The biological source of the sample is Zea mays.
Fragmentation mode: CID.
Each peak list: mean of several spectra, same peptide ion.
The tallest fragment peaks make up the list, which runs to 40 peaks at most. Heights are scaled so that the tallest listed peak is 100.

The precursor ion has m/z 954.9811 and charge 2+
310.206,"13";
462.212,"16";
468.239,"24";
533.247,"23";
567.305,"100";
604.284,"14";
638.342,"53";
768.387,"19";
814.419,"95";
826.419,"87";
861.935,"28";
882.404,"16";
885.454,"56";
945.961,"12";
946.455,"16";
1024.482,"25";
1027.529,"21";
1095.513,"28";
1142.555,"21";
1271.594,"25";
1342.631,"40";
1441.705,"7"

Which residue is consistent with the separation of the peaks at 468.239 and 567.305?
Between the peaks lies a gap of 99.066, matching valine (V), for which the residue mass is 99.068.

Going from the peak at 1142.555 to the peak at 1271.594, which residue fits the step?
Spacing 129.039 -> glutamate (E), residue mass 129.043.

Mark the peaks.
internal PLV at 310.206; y4 at 462.212; b5 at 468.239; y5 at 533.247; b6 at 567.305; y6 at 604.284; b7 at 638.342; y8 at 814.419; y17 2+ at 826.419; y18 2+ at 861.935; b9 at 882.404; y9 at 885.454; parent-H2O 2+ at 945.961; parent-NH3 2+ at 946.455; b11 at 1024.482; y11 at 1027.529; b12 at 1095.513; y12 at 1142.555; y13 at 1271.594; y14 at 1342.631; y15 at 1441.705

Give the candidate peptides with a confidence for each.
#1 GEAPLVAEDAAAPLAAADEK (prob. 99%)

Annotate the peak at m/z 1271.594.
The peak at m/z 1271.594 belongs to y13, i.e. the last 13 residues (EDAAAPLAAADEK), charge 1+.

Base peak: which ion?
m/z 567.305 is b6: the first 6 residues (GEAPLV), charge 1+.

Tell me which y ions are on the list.
y4, y5, y6, y8, y9, y11, y12, y13, y14, y15, y17 and y18.

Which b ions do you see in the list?
b5, b6, b7, b9, b11 and b12.